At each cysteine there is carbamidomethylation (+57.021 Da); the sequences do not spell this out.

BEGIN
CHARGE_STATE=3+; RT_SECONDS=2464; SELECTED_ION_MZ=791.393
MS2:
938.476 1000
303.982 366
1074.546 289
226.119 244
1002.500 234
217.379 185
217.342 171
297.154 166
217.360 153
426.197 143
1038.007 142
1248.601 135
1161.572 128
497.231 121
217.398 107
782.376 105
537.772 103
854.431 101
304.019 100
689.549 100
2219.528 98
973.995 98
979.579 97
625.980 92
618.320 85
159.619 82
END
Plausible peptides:
#1 (ac)-SAPAGAPAPEGGNQAPPNLTSNRR (prob. 60%)
Observed mass: 2371.157 Da
What each peak is: 938.476 y18++ | 226.119 internal-PAG | 1002.500 y20++ | 297.154 internal-QAP | 426.197 b5 | 1038.007 y21++ | 497.231 b6 | 854.431 y16++ | 973.995 y19++

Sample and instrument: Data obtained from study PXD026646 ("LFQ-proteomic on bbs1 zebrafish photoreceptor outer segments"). Taxonomy: Danio rerio. Sample conditions: material: photoreceptor outer segments (retina); genotype: bbs1 knockout; time: adult, 5 months; extract: sucrose gradient enriched outer segments. The digestion used trypsin. MS2 spectra: HCD, acquired on Q Exactive HF.